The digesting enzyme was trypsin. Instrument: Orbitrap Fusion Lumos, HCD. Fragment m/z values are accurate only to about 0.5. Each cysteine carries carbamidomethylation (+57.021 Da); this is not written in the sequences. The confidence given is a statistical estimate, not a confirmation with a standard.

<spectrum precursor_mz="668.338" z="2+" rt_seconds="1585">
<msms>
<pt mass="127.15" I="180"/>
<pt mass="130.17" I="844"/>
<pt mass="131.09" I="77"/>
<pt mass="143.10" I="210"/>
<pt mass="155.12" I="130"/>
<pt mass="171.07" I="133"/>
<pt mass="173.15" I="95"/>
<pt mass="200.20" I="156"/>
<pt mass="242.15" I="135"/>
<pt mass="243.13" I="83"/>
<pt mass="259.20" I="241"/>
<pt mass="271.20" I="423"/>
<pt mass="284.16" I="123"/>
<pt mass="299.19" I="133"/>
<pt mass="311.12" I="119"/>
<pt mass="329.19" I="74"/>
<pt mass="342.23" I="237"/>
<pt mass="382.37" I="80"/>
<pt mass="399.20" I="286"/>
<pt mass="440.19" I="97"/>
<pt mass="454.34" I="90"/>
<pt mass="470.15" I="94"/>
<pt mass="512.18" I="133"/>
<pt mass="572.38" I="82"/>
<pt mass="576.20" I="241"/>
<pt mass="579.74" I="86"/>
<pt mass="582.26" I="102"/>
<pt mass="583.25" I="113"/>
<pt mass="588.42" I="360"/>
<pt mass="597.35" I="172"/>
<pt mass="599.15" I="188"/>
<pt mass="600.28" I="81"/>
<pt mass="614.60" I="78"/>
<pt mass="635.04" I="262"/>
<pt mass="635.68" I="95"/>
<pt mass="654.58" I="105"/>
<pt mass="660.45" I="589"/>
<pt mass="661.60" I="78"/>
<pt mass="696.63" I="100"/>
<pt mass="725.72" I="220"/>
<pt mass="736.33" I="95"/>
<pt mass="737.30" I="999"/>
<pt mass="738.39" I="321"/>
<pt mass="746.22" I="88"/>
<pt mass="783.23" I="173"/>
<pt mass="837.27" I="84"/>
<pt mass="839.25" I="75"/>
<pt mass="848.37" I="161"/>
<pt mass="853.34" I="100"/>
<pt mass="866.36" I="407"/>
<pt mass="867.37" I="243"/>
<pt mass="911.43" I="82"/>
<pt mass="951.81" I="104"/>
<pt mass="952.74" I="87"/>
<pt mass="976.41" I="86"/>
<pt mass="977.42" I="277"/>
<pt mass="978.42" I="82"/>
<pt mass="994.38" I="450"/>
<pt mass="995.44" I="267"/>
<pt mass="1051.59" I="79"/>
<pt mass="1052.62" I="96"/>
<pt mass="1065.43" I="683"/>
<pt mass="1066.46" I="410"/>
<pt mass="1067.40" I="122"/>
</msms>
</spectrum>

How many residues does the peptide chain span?
Peptide length = 12 residues.

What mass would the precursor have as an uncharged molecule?
1334.661 Da, the result of (m/z minus 1.00728) times 2.

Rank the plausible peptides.
AAQAQEPQIDEK[+8.0142] (firm)

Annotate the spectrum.
| m/z | ion |
|---|---|
| 155.12 | y1 |
| 284.16 | y2 |
| 399.20 | y3 |
| 512.18 | y4 |
| 737.30 | y6 |
| 866.36 | y7 |
| 994.38 | y8 |
| 1065.43 | y9 |
| 597.35 | y10^2+ |
| 143.10 | b2 |
| 271.20 | b3 |
| 342.23 | b4 |
| 470.15 | b5 |
| 599.15 | b6 |
| 1052.62 | b10 |
| 848.37 | y7-H2O |
| 976.41 | y8-H2O |
| 977.42 | y8-NH3 |
| 588.42 | y10-H2O^2+ |
| 582.26 | b6-NH3 |
| 600.28 | b6 isotope |
| 738.39 | y6 isotope |
| 867.37 | y7 isotope |
| 978.42 | y8-NH3 isotope |
| 995.44 | y8 isotope |
| 1066.46 | y9 isotope |